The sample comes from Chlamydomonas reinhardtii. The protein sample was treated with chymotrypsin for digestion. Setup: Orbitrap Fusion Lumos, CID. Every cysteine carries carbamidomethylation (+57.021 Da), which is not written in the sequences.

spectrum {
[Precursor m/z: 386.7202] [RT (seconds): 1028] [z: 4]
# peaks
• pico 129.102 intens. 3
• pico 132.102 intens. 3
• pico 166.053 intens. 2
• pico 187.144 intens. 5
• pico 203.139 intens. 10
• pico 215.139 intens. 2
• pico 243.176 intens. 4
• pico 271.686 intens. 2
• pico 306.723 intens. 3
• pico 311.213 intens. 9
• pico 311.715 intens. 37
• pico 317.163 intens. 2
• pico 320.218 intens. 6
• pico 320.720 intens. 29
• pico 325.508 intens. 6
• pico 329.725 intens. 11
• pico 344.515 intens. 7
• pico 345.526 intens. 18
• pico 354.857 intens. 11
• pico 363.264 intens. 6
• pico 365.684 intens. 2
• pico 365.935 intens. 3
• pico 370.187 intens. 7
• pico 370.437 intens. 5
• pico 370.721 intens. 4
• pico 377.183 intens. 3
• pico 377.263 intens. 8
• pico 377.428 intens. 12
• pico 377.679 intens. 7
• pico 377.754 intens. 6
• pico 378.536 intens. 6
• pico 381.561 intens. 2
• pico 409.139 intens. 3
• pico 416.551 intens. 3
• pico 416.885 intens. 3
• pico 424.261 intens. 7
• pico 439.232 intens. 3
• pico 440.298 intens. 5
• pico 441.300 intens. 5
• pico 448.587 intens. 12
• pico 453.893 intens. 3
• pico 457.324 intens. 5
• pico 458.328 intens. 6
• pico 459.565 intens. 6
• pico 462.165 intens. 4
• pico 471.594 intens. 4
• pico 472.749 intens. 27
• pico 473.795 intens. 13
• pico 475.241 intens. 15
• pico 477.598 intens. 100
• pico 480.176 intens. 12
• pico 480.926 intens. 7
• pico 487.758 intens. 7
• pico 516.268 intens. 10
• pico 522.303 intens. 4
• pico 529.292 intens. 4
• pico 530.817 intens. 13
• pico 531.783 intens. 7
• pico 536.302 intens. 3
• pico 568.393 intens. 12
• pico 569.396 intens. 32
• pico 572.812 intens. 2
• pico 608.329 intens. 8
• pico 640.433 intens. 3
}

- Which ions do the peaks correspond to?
  166.053 → y1
325.508 → y8+++
344.515 → y9+++
370.721 → precursor-CH4SO++++
439.232 → y7++
448.587 → y12+++
477.598 → y13+++
487.758 → y8++
516.268 → y9++
572.812 → y10++
608.329 → y11++

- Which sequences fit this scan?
  ISKAIGPNAKIERM[+15.9949] [almost certain, 99%]

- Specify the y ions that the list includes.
  y1, y7, y8, y9, y10, y11, y12 and y13.

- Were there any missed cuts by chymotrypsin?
  The peptide contains none.

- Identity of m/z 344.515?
  Peak m/z 344.515 -> y9+++: the last 9 residues (GPNAKIERM), charge 3+.